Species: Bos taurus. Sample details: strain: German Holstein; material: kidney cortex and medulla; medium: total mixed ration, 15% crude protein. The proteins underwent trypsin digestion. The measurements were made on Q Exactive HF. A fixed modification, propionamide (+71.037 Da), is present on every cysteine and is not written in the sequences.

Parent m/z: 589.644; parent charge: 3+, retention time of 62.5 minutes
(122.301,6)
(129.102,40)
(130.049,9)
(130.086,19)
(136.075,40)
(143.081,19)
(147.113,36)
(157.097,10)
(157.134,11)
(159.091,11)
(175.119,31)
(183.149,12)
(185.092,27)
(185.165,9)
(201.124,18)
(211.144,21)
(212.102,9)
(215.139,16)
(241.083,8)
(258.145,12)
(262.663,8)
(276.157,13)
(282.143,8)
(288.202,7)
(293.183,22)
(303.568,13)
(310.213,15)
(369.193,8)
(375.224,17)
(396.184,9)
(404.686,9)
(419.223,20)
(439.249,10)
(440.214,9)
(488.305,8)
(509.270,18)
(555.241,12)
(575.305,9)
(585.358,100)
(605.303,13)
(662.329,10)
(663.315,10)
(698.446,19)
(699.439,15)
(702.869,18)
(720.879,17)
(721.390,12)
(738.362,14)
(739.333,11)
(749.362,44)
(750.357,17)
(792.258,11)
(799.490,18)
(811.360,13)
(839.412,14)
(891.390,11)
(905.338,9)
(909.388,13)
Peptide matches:
* AAPSPGGLDDSTLPLVEK - 99%
Formula: C77H127N19O28; Calculated monoisotopic mass: 1765.9098 Da; Matched intensity: 43%; Bond coverage: 9 of 17; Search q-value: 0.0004; Protein's organism: Bos taurus; Precursor neutral mass: 1765.910 Da
Marked peaks:
(122.301,6) <none>
(129.102,40) <y1-H2O>
(130.049,9) <none>
(130.086,19) <y1-NH3>
(136.075,40) <none>
(143.081,19) <b2>
(147.113,36) <y1>
(157.097,10) <none>
(157.134,11) <none>
(159.091,11) <none>
(175.119,31) <none>
(183.149,12) <none>
(185.092,27) <none>
(185.165,9) <none>
(201.124,18) <none>
(211.144,21) <none>
(212.102,9) <int. PGG>
(215.139,16) <none>
(241.083,8) <none>
(258.145,12) <y2-H2O>
(262.663,8) <none>
(276.157,13) <y2>
(282.143,8) <int. PSP>
(288.202,7) <none>
(293.183,22) <y5++>
(303.568,13) <none>
(310.213,15) <int. PLV>
(369.193,8) <none>
(375.224,17) <y3>
(396.184,9) <none>
(404.686,9) <none>
(419.223,20) <none>
(439.249,10) <none>
(440.214,9) <int. PGGLD>
(488.305,8) <y4>
(509.270,18) <int. PSPGGL>
(555.241,12) <int. PGGLDD>
(575.305,9) <none>
(585.358,100) <y5>
(605.303,13) <none>
(662.329,10) <none>
(663.315,10) <none>
(698.446,19) <y6>
(699.439,15) <none>
(702.869,18) <none>
(720.879,17) <y14++>
(721.390,12) <none>
(738.362,14) <none>
(739.333,11) <none>
(749.362,44) <none>
(750.357,17) <none>
(792.258,11) <none>
(799.490,18) <y7>
(811.360,13) <none>
(839.412,14) <none>
(891.390,11) <none>
(905.338,9) <none>
(909.388,13) <none>